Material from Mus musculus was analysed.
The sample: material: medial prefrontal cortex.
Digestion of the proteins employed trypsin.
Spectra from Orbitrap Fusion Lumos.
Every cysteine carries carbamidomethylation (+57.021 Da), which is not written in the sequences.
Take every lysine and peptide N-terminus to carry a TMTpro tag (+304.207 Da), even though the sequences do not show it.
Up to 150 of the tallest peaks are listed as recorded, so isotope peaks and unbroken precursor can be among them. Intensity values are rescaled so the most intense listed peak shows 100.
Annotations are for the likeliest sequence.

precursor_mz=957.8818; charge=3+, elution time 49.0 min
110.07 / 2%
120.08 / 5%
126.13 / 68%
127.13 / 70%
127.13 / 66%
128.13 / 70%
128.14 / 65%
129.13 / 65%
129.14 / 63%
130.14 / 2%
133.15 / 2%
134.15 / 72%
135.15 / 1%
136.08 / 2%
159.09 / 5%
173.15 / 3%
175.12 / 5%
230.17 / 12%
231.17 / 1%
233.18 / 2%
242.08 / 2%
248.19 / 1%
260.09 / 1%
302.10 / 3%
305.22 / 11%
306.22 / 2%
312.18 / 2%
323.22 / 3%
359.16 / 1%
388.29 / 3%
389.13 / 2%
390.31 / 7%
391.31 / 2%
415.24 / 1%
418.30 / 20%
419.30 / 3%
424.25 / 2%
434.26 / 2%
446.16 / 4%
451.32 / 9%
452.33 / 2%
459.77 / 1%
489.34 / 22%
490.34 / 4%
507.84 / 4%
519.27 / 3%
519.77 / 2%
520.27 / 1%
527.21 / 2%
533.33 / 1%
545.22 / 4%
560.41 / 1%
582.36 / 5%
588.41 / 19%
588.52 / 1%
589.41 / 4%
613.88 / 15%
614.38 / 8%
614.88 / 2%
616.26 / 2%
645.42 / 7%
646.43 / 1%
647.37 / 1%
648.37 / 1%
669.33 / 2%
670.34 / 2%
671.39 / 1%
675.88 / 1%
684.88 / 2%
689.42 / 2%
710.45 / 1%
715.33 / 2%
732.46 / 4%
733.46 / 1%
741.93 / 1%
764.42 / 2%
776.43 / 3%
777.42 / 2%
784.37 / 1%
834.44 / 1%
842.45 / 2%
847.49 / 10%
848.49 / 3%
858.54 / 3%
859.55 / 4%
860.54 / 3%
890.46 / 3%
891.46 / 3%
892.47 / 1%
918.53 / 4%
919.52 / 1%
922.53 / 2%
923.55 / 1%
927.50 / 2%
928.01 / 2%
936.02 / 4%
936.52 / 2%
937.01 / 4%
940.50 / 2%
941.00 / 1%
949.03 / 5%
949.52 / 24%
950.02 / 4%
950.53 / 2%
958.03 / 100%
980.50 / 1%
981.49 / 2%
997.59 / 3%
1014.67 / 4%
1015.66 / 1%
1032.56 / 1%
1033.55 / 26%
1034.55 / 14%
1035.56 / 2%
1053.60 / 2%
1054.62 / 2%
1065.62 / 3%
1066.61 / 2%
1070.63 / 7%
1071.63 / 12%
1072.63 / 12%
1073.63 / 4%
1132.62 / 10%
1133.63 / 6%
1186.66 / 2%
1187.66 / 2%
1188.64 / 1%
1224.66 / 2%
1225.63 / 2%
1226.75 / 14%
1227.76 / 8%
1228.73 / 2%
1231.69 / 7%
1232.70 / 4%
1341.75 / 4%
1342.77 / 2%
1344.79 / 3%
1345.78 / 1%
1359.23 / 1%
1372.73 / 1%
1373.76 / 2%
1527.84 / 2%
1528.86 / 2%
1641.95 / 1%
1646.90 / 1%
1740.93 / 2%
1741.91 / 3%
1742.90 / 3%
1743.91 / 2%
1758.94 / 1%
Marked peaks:
451.32  y1 +K
582.36  y2 +M
1014.67  y3 +K
507.84  y3 2+
1226.75  y5 +PD
613.88  y5 2+
671.39  y6 2+ +D
1527.84  y7 +W
764.42  y7 2+
418.30  b1 +I
489.34  b2 +A
588.41  b3 +V
645.42  b4 +G
732.46  b5 +S
847.49  b6 +D
918.53  b7 +A
1033.55  b8 +D
1132.62  b9 +V
1231.69  b10 +V
1344.79  b11 +I
390.31  a1
560.41  a3
242.08  int GSD-H2O
260.09  int GSD
302.10  int DAD
359.16  int VGSD
389.13  int SDAD
159.09  immonium W
305.22  intact tag
126.13  tag reporter
127.13  tag reporter
127.13  tag reporter
128.13  tag reporter
128.14  tag reporter
129.13  tag reporter
129.14  tag reporter
130.14  tag reporter
133.15  tag reporter
134.15  tag reporter
135.15  tag reporter
306.22  intact tag isotope
391.31  a1 isotope
419.30  b1 isotope
452.33  y1 isotope
490.34  b2 isotope
589.41  b3 isotope
614.38  y5 2+ isotope
614.88  y5 2+ 2nd isotope
646.43  b4 isotope
733.46  b5 isotope
848.49  b6 isotope
919.52  b7 isotope
1034.55  b8 isotope
1035.56  b8 2nd isotope
1133.63  b9 isotope
1227.76  y5 isotope
1232.70  b10 isotope
Candidates:
* IAVGSDADVVIWDPDKMK (firm, 99%)
Modified residues: only the fixed ones; Formula: C111[13C]21H214N24[15N]6O37S; Precursor error: +7.0 ppm; Explained intensity: 70%; Bonds covered: 16 of 17; Species: Mus musculus